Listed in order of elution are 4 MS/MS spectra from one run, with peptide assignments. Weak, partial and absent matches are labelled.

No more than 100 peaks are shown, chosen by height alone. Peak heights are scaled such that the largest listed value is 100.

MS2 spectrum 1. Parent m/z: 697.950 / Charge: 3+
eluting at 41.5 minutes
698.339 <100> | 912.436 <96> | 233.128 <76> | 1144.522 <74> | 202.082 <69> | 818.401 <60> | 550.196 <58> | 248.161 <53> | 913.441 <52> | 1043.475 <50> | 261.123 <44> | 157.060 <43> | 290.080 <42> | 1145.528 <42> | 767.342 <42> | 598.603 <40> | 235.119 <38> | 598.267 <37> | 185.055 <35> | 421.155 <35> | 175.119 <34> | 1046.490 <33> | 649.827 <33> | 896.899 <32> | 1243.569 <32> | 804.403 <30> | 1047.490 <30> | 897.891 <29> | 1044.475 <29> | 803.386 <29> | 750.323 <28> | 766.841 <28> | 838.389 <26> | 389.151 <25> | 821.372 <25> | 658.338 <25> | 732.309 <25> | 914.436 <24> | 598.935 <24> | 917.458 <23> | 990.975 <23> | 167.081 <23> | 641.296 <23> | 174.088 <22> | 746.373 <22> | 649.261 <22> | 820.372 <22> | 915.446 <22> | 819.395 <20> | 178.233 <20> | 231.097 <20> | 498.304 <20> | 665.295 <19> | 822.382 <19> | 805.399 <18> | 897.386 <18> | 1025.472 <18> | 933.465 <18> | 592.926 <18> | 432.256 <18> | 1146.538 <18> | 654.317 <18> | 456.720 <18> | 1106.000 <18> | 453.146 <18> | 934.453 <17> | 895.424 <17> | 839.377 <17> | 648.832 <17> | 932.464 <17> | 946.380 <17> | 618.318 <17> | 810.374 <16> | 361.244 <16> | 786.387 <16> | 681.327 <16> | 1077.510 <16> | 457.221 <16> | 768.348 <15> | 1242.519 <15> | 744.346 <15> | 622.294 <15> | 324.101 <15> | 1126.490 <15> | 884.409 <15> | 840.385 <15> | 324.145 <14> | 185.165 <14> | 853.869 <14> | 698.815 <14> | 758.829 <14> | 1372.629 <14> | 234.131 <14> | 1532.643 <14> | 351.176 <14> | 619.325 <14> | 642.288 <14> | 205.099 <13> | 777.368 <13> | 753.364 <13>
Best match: SNPYC[Carbamidomethyl]EVTMGS[Phospho]QC[Carbamidomethyl]HITK 0.99
Modifications: carbamidomethylation on C5, phosphorylation on S11 and carbamidomethylation on C13; Chemical formula: C82H131N24O32PS3; Cleavages seen: 7 of 16; From protein: Intersectin-1 (Itsn1, Q9Z0R4); Protein positions: 1610-1626; Measured neutral mass: 2090.828 Da; Stretches of unproven order: S1-N2, P3-V7, T8-S11, T16-K17
Peak identities: 174.088: a2; 185.055: b2-NH3; 202.082: b2; 248.161: y2; 361.244: y3; 389.151: internal C[Carbamidomethyl]EV; 421.155: internal PYC[Carbamidomethyl]; 453.146: internal YC[Carbamidomethyl]E; 456.720: y8-H3PO4++; 457.221: y8-H3PO4++ isotope; 498.304: y4; 550.196: internal PYC[Carbamidomethyl]E; 622.294: y11-H3PO4++; 649.261: internal PYC[Carbamidomethyl]EV; 658.338: y5; 665.295: parent-H3PO4+++; 766.841: y13-H3PO4++; 767.342: y13-H3PO4++ isotope; 786.387: y6; 896.899: y15-H3PO4++; 912.436: y8-H3PO4; 913.441: y8-H3PO4 isotope; 914.436: y8-H3PO4 2nd isotope; 915.446: y8-H3PO4 3rd isotope; 1043.475: y9-H3PO4; 1044.475: y9-H3PO4 isotope; 1144.522: y10-H3PO4; 1145.528: y10-H3PO4 isotope; 1146.538: y10-H3PO4 2nd isotope; 1242.519: y10; 1372.629: y12-H3PO4

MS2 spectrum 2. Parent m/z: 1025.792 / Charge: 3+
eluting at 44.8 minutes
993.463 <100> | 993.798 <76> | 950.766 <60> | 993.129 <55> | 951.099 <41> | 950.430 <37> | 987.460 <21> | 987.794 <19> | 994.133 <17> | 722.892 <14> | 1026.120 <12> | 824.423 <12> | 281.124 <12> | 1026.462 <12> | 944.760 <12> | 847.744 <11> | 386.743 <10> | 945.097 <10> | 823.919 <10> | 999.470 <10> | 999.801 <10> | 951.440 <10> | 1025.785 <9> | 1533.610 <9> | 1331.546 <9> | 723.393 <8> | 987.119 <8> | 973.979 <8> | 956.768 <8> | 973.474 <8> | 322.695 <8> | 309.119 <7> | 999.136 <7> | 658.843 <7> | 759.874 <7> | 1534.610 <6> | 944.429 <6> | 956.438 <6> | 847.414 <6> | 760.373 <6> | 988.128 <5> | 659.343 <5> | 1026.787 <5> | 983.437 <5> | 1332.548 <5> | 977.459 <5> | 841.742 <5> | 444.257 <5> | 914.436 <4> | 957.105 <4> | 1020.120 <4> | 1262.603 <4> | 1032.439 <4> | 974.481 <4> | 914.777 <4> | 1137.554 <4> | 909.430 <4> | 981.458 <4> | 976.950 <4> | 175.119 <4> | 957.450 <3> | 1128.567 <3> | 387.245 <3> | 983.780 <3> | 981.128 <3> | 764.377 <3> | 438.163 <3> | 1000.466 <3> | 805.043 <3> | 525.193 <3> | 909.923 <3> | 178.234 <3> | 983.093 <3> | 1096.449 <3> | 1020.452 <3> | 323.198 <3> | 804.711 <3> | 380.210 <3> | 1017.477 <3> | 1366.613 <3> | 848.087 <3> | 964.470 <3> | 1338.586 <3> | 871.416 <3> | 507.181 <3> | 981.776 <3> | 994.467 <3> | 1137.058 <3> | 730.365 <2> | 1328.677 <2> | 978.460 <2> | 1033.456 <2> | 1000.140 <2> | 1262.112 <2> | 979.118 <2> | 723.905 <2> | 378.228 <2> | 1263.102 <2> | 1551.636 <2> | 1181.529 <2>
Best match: [Gln->pyro-Glu]-QGS[Phospho]AESYTSRPSDSDVSLEEDREALRK 0.55; [Gln->pyro-Glu]-QGSAES[Phospho]YTSRPSDSDVSLEEDREALRK 0.20; [Gln->pyro-Glu]-QGSAESYTS[Phospho]RPSDSDVSLEEDREALRK 0.05; [Gln->pyro-Glu]-QGSAESYT[Phospho]SRPSDSDVSLEEDREALRK 0.05; another sequence or form 0.15
These differ only in where the modification sits.
From protein: Voltage-dependent L-type calcium channel subunit beta-1 (Cacnb1, Q8R3Z5); Protein positions: 57-83; Measured neutral mass: 3074.354 Da
Peak identities (best match): 309.119: b4-H3PO4; 378.228: y6-NH3++; 386.743: y6++; 387.245: y6++ isotope; 438.163: b5-H3PO4; 444.257: y7++; 525.193: b6-H3PO4; 722.892: y12++; 723.393: y12++ isotope; 823.919: y14++; 824.423: y14++ isotope; 964.470: y17-H2O++; 973.474: y17++; 973.979: y17++ isotope; 974.481: y17++ 2nd isotope; 993.129: parent-H3PO4+++; 993.463: parent-H3PO4+++ isotope; 993.798: parent-H3PO4+++ 2nd isotope; 994.133: parent-H3PO4+++ 3rd isotope; 1020.120: parent-NH3+++; 1020.452: parent-NH3+++ isotope; 1025.785: parent+++; 1026.120: parent+++ isotope; 1026.462: parent+++ 2nd isotope; 1032.439: b10-H3PO4; 1128.567: y9-NH3; 1137.058: y20-NH3++; 1137.554: y20-NH3++ isotope; 1262.112: y22-NH3++; 1262.603: y22-NH3++ isotope; 1263.102: y22-NH3++ 2nd isotope; 1328.677: y11-NH3; 1331.546: b13-H3PO4; 1332.548: b13-H3PO4 isotope; 1533.610: b15-H3PO4; 1534.610: b15-H3PO4 isotope

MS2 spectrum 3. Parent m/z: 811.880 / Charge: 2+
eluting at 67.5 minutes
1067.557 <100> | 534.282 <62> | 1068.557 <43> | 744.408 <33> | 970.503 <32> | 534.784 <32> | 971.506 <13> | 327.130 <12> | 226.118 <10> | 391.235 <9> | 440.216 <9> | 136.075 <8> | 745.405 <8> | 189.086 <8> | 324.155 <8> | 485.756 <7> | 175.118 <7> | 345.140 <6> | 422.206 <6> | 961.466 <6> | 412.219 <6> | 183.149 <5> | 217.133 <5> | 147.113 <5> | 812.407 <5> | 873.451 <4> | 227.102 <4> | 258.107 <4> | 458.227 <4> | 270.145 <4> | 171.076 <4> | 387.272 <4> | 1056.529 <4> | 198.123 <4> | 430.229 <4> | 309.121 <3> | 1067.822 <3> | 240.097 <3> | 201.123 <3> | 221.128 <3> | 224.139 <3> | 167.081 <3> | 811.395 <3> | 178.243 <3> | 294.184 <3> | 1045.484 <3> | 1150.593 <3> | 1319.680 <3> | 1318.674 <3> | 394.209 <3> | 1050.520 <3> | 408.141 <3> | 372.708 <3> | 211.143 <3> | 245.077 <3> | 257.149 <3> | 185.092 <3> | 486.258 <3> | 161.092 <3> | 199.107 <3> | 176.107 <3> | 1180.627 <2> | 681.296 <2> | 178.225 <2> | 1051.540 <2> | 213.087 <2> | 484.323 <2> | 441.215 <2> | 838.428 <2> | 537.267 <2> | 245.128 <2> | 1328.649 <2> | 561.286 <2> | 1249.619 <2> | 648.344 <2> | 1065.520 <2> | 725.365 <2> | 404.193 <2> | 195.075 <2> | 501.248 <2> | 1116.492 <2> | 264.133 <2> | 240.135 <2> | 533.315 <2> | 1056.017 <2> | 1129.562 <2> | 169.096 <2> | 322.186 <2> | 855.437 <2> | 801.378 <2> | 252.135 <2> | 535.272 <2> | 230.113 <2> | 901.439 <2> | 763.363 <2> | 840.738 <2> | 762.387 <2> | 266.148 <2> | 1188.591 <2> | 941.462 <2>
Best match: STS[Phospho]SLPPEPMEIVR 0.55; STSS[Phospho]LPPEPMEIVR 0.35
These differ only in where the modification sits.
From protein: Potassium voltage-gated channel subfamily B member 1 (Kcnb1, Q03717); Protein positions: 12-25; Measured neutral mass: 1621.745 Da
Peak identities (best match): 161.092: a2; 171.076: b2-H2O; 175.118: y1; 183.149: internal LP-CO; 189.086: b2; 199.107: internal PE-CO; 201.123: internal SL; 211.143: internal LP; 227.102: internal PE; 258.107: b3-H3PO4; 324.155: internal PPE; 345.140: b4-H3PO4; 387.272: y3; 458.227: b5-H3PO4; 485.756: y8++; 486.258: y8++ isotope; 534.282: y9++; 534.784: y9++ isotope; 681.296: internal PPEPME; 744.408: y6; 745.405: y6 isotope; 855.437: y7-H2O; 873.451: y7; 970.503: y8; 971.506: y8 isotope; 1067.557: y9; 1068.557: y9 isotope

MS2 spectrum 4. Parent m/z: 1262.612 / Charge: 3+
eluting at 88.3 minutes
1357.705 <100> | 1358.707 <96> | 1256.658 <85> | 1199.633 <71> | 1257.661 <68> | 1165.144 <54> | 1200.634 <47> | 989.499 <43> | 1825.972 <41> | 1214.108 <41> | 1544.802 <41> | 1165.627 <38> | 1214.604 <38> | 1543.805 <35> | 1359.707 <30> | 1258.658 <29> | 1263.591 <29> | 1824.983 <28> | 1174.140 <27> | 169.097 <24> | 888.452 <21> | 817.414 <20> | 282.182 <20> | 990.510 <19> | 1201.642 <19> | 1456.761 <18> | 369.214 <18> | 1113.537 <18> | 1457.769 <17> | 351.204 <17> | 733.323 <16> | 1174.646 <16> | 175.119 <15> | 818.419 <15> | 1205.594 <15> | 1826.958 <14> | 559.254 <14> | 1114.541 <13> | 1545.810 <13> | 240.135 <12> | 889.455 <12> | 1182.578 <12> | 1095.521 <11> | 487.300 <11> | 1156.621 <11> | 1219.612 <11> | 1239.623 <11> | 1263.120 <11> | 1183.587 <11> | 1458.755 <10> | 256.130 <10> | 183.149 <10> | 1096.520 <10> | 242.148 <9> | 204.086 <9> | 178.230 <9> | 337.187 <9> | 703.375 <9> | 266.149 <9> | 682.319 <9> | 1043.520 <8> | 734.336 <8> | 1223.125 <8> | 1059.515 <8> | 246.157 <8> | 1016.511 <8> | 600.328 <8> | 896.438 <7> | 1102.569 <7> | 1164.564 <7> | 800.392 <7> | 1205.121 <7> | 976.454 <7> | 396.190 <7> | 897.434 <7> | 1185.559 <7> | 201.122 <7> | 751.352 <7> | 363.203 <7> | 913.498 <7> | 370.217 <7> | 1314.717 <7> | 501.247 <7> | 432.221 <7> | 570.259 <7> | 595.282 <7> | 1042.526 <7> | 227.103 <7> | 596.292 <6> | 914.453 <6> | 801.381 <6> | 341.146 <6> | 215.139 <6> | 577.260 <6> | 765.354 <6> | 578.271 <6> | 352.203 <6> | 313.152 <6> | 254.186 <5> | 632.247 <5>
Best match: TTAGTYSS[Phospho]PPPASYSTLQAPALSVTGPITANSEQIAR 0.55; TTAGTYS[Phospho]SPPPASYSTLQAPALSVTGPITANSEQIAR 0.10; TTAGTYSSPPPAS[Phospho]YSTLQAPALSVTGPITANSEQIAR 0.05; another sequence or form 0.30
These differ only in where the modification sits.
Measured neutral mass: 3784.814 Da
Peak identities (best match): 169.097: internal PA; 175.119: y1; 201.122: internal LS; 215.139: internal TL; 240.135: internal APA; 242.148: internal LQ; 246.157: y2; 256.130: b3-H2O; 266.149: internal PPA; 282.182: internal PAL; 313.152: b4-H2O; 363.203: internal PPPA; 369.214: internal PALS; 370.217: internal PALS isotope; 487.300: y4; 577.260: b6-H2O; 595.282: b6; 600.328: y11++; 703.375: y6; 800.392: y7-NH3; 817.414: y7; 818.419: y7 isotope; 888.452: y8; 889.455: y8 isotope; 989.499: y9; 990.510: y9 isotope; 1102.569: y10; 1113.537: b12-H3PO4; 1114.541: b12-H3PO4 isotope; 1199.633: y11; 1200.634: y11 isotope; 1201.642: y11 2nd isotope; 1239.623: y12-NH3; 1256.658: y12; 1257.661: y12 isotope; 1258.658: y12 2nd isotope; 1357.705: y13; 1358.707: y13 isotope; 1359.707: y13 2nd isotope; 1456.761: y14; 1457.769: y14 isotope; 1543.805: y15; 1544.802: y15 isotope; 1545.810: y15 2nd isotope; 1824.983: y18; 1825.972: y18 isotope

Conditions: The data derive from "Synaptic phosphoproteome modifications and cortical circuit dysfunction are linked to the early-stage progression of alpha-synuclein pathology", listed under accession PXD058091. Species sampled: Mus musculus. Sample details: strain: C57; material: sensorimotor cortex homogenate; treatment: alpha-synuclein preformed fibrils; time: 3 months post-injection; extract: phosphopeptide enrichment (PolyMAC). The enzyme used for digestion was trypsin. Measured on Orbitrap Fusion Lumos (HCD).